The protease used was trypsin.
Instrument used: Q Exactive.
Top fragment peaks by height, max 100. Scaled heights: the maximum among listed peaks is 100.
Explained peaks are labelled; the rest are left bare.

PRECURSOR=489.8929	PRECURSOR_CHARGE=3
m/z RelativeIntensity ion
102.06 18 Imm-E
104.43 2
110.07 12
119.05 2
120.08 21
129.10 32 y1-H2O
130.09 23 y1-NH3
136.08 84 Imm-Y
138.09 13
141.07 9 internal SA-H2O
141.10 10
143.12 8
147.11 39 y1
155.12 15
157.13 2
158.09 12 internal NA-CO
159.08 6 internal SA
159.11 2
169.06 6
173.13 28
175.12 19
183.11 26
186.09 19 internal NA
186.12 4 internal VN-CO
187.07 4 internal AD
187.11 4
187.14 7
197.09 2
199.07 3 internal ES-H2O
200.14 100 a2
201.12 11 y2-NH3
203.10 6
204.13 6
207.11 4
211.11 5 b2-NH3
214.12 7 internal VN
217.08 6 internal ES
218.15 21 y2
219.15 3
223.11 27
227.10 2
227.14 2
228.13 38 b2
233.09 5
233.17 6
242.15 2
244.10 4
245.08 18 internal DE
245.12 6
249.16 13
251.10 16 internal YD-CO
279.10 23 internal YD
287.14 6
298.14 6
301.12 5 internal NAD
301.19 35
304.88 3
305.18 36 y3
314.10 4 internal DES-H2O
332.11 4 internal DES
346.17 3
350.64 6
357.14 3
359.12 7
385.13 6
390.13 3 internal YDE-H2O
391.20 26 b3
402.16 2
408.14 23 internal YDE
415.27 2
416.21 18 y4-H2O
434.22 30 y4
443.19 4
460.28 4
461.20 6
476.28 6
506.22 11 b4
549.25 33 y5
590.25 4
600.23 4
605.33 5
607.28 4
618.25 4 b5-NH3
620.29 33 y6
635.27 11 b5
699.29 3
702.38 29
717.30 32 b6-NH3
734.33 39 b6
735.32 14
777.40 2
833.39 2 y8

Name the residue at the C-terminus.
It is lysine (K).

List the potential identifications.
NLYDEVNADESAK, probability 99%

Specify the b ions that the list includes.
b2, b3, b4, b5 and b6.

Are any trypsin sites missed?
Missed sites: 0.

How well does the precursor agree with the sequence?
Theoretical m/z 489.8914; mass error +3.0 ppm.

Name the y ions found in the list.
y1, y2, y3, y4, y5, y6 and y8.